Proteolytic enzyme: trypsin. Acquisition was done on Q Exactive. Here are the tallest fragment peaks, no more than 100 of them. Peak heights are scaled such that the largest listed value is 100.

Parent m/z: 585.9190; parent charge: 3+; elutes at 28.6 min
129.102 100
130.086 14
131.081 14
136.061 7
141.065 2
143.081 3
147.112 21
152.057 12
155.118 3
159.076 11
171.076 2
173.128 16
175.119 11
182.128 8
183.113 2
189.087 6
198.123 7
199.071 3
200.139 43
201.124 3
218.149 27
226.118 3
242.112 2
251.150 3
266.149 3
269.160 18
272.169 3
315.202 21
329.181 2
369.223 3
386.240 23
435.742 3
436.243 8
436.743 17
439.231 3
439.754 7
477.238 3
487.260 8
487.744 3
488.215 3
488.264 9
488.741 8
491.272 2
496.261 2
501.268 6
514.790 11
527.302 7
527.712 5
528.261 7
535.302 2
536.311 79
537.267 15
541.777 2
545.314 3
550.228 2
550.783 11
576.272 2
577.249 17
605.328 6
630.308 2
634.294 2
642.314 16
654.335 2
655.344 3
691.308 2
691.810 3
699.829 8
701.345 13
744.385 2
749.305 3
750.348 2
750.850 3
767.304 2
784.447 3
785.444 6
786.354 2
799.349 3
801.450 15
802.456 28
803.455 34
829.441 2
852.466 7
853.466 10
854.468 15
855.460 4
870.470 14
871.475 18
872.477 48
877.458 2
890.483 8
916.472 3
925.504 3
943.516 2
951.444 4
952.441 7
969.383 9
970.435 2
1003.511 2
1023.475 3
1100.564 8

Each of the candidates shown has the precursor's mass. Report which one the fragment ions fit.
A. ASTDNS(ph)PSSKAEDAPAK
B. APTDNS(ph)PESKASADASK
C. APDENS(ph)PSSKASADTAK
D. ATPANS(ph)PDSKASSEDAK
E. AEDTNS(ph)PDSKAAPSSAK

A, i.e. ASTDNS(ph)PSSKAEDAPAK.

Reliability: 0.99
Peak labels: {"y1": 147.112, "y2": 218.149, "y3": 315.202, "y4": 386.240, "y5": 501.268, "y6": 630.308, "y7": 701.345, "y8": 829.441, "y9": 916.472, "y10": 1003.511, "y11": 1100.564, "y11++": 550.783, "y12++": 634.294, "y13++": 691.308, "y15++": 799.349, "b2": 159.076, "y1-H2O": 129.102, "y1-NH3": 130.086, "y2-H2O": 200.139, "y2-NH3": 201.124, "y11-H2O++": 541.777, "y13-H3PO4++": 642.314, "y14-H3PO4++": 699.829, "y15-H3PO4++": 750.348, "b2-H2O": 141.065, "b3-H2O": 242.112, "a2": 131.081, "int KAE": 329.181, "y13++ iso1": 691.810, "y15-H3PO4++ iso1": 750.850}